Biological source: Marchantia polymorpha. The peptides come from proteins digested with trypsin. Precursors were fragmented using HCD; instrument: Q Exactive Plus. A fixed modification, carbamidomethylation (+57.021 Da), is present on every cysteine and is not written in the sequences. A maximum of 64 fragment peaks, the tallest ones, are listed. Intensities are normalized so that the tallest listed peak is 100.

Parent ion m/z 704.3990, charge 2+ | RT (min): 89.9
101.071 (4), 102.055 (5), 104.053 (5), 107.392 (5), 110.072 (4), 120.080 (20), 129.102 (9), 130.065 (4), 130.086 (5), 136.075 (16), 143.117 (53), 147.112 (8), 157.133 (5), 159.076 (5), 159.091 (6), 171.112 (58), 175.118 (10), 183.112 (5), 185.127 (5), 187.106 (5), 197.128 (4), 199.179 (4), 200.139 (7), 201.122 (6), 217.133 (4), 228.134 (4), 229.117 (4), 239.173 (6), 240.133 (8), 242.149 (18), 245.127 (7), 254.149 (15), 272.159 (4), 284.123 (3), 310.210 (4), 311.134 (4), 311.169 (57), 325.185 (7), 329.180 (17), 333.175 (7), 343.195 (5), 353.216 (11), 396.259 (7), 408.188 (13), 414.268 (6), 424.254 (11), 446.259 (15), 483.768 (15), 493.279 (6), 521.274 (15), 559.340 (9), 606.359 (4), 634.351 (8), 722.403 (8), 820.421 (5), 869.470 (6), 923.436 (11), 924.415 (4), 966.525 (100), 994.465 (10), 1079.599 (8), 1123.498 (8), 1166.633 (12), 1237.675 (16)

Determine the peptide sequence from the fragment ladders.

The precursor's neutral mass is 1406.783 Da, given m/z 704.3990 and charge 2+.

y ladder as read from the C-terminus, with water plus a proton (19.018) as the base:
y1 147.112: +128.094 = K
y ion 333.175: +186.063 = a gap (could be W, or A + D, or E + G, in either order)
y ion 446.259: +113.084 = L/I
y ion 559.340: +113.081 = L/I
y ion 722.403: +163.063 = Y
y ion 869.470: +147.067 = F
y ion 966.525: +97.055 = P
y ion 1079.599: +113.074 = L/I
y ion 1166.633: +87.034 = S
y ion 1237.675: +71.042 = A
The whole peptide (MH+) lies 170.12 above the last y ion, matching a gap (could be A + V, or G + L/I, in either order)

b series, N-terminal end first, starting from the mass of a proton (1.007):
b2 171.112: +170.105 = a gap (could be A + V, or G + L/I, in either order)
b3 242.149: +71.037 = A
b4 329.180: +87.031 = S

Reading, N- to C-terminus: [170.105 Da]ASLPFYLL[186.063 Da]K (unresolved stretches are given as masses). Leu and Ile weigh the same, so both are written L.

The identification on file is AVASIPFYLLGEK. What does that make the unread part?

170.105: AV, 170.106 by calculation
186.063: GE, 186.064 by calculation
Its calculated mass is 1406.781 Da, and the precursor gives 1406.783.

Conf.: confident, 99%
Explained peaks: [(102.055, "imm E"), (120.080, "imm F"), (129.102, "y1-H2O"), (130.086, "y1-NH3"), (136.075, "imm Y"), (143.117, "a2"), (147.112, "y1"), (159.076, "internal-AS"), (171.112, "b2"), (183.112, "internal-SI-H2O"), (201.122, "internal-SI"), (217.133, "internal-PF-CO"), (242.149, "b3"), (245.127, "internal-PF"), (254.149, "internal-ASI-H2O"), (272.159, "internal-ASI"), (311.134, "internal-FY"), (311.169, "b4-H2O"), (329.180, "b4"), (333.175, "y3"), (408.188, "internal-PFY"), (424.254, "b5-H2O"), (446.259, "y4"), (483.768, "y8^2+"), (521.274, "internal-IPFY"), (559.340, "y5"), (634.351, "internal-PFYLL"), (722.403, "y6"), (869.470, "y7"), (966.525, "y8"), (1079.599, "y9"), (1166.633, "y10"), (1237.675, "y11")]